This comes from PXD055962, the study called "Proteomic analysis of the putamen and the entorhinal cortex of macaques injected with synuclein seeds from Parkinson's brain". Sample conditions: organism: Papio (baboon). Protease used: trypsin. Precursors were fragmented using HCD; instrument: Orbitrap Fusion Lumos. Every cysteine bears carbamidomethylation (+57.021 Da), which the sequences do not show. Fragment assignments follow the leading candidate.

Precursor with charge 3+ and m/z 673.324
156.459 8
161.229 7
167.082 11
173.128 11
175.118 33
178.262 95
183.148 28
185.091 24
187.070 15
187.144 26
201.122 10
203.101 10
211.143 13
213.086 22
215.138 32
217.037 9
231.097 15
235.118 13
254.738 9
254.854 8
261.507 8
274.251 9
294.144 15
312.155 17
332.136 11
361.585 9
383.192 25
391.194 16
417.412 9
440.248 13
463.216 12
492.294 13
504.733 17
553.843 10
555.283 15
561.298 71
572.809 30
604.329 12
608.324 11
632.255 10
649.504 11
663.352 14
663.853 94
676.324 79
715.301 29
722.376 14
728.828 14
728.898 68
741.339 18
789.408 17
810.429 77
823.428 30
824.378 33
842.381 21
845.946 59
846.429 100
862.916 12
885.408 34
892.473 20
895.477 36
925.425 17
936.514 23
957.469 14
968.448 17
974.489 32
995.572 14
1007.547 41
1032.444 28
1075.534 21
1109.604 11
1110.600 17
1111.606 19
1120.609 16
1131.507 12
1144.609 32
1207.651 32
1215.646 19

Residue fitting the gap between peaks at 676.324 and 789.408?
For a gap of 113.084, the match is leucine or isoleucine (L/I), with residue mass 113.084.

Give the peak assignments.
846.429 → y8
676.324 → y6
561.298 → y5
824.378 → b9-H2O
175.118 → y1
974.489 → y9
183.148 → a2
1075.534 → y10
842.381 → b9
741.339 → b8
925.425 → b10-H2O
789.408 → y7
391.194 → y3
957.469 → y9-NH3
440.248 → b5
211.143 → b2

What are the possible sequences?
{"PLAGTDGETTTQGLDGLSER": "high, 99%"}